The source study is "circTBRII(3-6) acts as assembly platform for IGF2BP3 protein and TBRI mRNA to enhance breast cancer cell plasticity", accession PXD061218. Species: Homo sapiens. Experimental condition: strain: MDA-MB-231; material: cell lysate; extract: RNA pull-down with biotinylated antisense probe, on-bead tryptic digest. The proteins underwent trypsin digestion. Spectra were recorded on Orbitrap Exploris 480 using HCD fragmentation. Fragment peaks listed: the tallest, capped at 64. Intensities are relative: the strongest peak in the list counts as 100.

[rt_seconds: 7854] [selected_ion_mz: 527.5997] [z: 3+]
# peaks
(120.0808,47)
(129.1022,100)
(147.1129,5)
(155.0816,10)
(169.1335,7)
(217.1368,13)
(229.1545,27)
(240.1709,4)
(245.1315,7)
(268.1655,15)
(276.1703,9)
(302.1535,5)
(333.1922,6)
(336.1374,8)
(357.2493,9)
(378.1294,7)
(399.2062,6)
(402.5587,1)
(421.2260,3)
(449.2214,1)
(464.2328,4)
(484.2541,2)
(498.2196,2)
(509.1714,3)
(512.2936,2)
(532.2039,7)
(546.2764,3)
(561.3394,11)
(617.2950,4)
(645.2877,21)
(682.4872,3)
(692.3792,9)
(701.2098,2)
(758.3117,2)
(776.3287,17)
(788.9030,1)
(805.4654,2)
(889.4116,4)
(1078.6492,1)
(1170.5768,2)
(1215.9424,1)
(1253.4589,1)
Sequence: FDDPGLMLMGFKPL 99%
Modified residues: none
Share of listed intensity explained: 64%
Source protein: X-ray repair cross-complementing protein 6 (XRCC6, P12956)
Protein positions: 340-353
Taxon: Homo sapiens
Specificity: one end was not made by the enzyme
Order taken from the database: F1-D3, P4-G5, G10-F11, P13-L14
Annotated peaks: 120.0808 immonium F, 155.0816 PG internal, 217.1368 LM-CO internal, 229.1545 y2, 245.1315 LM internal, 268.1655 PGL internal, 276.1703 FK internal, 302.1535 GLM internal, 333.1922 GFK internal, 336.1374 MGF internal, 357.2493 y3, 378.1294 b3, 399.2062 PGLM internal, 449.2214 LMGF internal, 464.2328 MGFK internal, 512.2936 PGLML internal, 532.2039 b5, 561.3394 y5, 617.2950 a6, 645.2877 b6, 692.3792 y6, 758.3117 b7-H2O, 776.3287 b7, 805.4654 y7, 889.4116 b8